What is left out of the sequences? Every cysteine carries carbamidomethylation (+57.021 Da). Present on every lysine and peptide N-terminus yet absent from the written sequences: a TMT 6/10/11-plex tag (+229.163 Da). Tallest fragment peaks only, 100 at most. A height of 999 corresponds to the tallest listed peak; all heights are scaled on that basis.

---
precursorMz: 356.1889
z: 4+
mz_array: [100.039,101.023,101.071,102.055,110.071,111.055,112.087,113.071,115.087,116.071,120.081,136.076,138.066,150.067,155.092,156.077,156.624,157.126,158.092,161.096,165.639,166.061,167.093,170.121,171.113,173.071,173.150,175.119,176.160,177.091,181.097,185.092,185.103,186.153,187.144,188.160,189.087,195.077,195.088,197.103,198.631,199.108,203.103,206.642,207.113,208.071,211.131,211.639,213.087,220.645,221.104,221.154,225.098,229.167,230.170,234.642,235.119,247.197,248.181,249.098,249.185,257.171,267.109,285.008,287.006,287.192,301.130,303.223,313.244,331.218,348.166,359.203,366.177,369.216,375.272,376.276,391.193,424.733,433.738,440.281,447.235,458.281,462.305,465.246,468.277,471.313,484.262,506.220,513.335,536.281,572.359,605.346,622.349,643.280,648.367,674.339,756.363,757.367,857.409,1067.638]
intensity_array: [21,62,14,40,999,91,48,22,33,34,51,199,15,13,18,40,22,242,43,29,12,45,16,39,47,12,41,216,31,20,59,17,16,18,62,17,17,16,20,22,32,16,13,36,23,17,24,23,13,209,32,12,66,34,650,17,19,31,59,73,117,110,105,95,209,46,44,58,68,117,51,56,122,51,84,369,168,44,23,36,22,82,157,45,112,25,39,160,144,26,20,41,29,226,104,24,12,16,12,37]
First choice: THPTLHDSER (confident)
Modifications: only the fixed ones | Formula: C57[13C]4H97N18[15N]O20 | Mass error: +0.2 ppm | Explained intensity: 42% | Bonds covered: 8 of 9 | Protein: MARVEL domain-containing protein 2 (MARVELD2, Q8N4S9) | Protein positions: 30-39 | Species: Homo sapiens | Observed mass: 1420.726 Da | Order not shown by the fragments: S8-E9
Annotation:
mz,ion
110.071,imm. H
230.170,whole tag
643.280,y5
175.119,y1
391.193,y3
506.220,y4
366.177,LHD internal
331.218,b1
468.277,b2
648.367,b4-H2O
303.223,a1
112.087,imm. R-NH3
158.092,y1-NH3
102.055,imm. E
440.281,a2
234.642,b2(2+)
756.363,y6
857.409,y7

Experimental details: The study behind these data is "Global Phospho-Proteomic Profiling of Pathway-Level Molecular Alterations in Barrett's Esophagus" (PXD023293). Origin (species): Homo sapiens. Conditions of this sample: material: esophageal biopsy; multiplexed: Barrett's esophagus, paired adjacent normal and non-Barrett's control biopsies. Protease for the digest: trypsin. Data were collected on Q Exactive HF-X. These are deconvoluted peaks, so an ion of higher charge, the precursor included, can appear at its 1+ m/z.